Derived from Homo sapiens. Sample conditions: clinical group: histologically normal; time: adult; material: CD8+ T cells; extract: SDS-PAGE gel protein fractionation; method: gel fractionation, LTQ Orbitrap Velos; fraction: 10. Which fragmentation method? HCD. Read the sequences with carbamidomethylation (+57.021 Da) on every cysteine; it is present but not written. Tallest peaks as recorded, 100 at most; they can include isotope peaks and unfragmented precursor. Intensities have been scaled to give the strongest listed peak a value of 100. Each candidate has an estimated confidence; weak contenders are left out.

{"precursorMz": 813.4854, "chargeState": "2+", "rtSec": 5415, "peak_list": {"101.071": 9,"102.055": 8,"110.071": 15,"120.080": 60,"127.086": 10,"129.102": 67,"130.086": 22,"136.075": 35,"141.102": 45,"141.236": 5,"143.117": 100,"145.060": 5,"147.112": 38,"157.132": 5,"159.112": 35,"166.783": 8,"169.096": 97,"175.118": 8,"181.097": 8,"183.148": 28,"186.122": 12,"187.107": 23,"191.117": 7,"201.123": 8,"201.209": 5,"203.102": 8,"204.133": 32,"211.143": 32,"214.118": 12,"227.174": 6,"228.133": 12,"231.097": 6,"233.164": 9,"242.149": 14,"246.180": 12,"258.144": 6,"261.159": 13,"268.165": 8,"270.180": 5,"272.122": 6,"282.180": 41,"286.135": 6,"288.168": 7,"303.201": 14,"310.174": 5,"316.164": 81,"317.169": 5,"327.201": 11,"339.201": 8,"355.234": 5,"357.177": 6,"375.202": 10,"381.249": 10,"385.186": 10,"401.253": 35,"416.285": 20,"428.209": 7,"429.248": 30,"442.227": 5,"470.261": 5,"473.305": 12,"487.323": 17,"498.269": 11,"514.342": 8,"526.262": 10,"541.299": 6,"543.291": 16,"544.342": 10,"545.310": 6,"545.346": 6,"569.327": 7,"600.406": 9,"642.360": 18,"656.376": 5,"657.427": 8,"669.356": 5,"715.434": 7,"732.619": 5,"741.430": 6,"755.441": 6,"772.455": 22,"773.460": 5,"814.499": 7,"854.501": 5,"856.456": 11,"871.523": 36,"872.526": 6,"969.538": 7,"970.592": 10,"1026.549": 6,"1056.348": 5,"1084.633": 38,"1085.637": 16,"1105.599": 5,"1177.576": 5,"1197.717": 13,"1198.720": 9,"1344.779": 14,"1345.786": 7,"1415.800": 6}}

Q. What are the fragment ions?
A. 204.133 -> y2 +KG | 303.201 -> y3 +V | 416.285 -> y4 +L | 473.305 -> y5 +G | 544.342 -> y6 +A | 657.427 -> y7 +I | 772.455 -> y8 +D | 871.523 -> y9 +V | 970.592 -> y10 +V | 1084.633 -> y11 +N | 1197.717 -> y12 +L | 1344.779 -> y13 +F | 211.143 -> b2 +IP | 282.180 -> b3 +A | 429.248 -> b4 +F | 656.376 -> b6 +LN | 755.441 -> b7 +V | 969.538 -> b9 +VD | 186.122 -> y2-H2O | 187.107 -> y2-NH3 | 183.148 -> a2 | 401.253 -> a4 | 242.149 -> int IAG | 270.180 -> int GLV | 316.164 -> int PAF | 327.201 -> int LNV | 355.234 -> int IAGL | 357.177 -> int DIAG | 375.202 -> int FLN | 428.209 -> int NVVD | 543.291 -> int PAFLN | 642.360 -> int PAFLNV | 120.080 -> immonium F | 317.169 -> int PAF isotope | 545.346 -> y6 isotope | 773.460 -> y8 isotope | 872.526 -> y9 isotope | 1085.637 -> y11 isotope | 1198.720 -> y12 isotope | 1345.786 -> y13 isotope

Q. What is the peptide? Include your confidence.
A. IPAFLNVVDIAGLVKG
Certainty: 0.99
Also possible: none in contention